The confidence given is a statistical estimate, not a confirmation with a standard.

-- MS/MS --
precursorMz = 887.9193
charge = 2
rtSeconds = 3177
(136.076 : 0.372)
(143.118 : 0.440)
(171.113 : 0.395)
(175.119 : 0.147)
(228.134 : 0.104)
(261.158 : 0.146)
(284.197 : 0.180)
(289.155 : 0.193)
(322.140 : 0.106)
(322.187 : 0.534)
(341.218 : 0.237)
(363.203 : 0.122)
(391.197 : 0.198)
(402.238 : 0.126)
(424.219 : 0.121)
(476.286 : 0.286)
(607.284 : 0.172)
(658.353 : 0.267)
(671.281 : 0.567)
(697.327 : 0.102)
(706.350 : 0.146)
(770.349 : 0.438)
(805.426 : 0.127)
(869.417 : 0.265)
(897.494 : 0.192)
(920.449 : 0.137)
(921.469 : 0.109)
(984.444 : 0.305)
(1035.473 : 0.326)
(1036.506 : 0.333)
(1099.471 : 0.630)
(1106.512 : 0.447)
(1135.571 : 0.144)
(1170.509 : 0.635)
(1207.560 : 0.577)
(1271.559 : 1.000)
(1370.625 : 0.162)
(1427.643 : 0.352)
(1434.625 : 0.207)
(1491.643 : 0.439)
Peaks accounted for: 175.119: y1 +R, 322.187: y2 +F, 671.281: y5 +SM[Oxidation]D, 770.349: y6 +V, 869.417: y7 +V, 984.444: y8 +D, 1099.471: y9 +D, 1170.509: y10 +A, 1271.559: y11 +T, 1434.625: y12 +Y, 1491.643: y13 +G, 171.113: b2 +GI, 284.197: b3 +L, 341.218: b4 +G, 607.284: y5-CH4SO, 706.350: y6-CH4SO, 805.426: y7-CH4SO, 920.449: y8-CH4SO, 1035.473: y9-CH4SO, 1106.512: y10-CH4SO, 1207.560: y11-CH4SO, 1370.625: y12-CH4SO, 1427.643: y13-CH4SO, 658.353: b7-H2O, 143.118: a2, 322.140: internal GYT, 136.076: Imm-Y
Rank 1: GILGYTADDVVSM[Oxidation]DFR
Confidence in the match: 99%
Close rivals: n/a
Theoretical neutral mass: 1773.8244 Da
Intensity explained: 82%
Cleavages seen: 12 of 15
Organism: Synechocystis sp.
Precursor neutral mass: 1773.824 Da

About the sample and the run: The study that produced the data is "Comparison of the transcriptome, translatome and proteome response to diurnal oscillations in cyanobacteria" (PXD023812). Biological source: Synechocystis sp. PCC 6803 substr. GT-I. Recorded for this sample: strain: PCC 6803 substrain GT-I; material: cells; medium: BG-11; setting: turbidostat photobioreactor, artificial day-night light regime, 7% CO2. The proteins were cleaved with trypsin. Instrument: Q Exactive HF; fragmentation: HCD.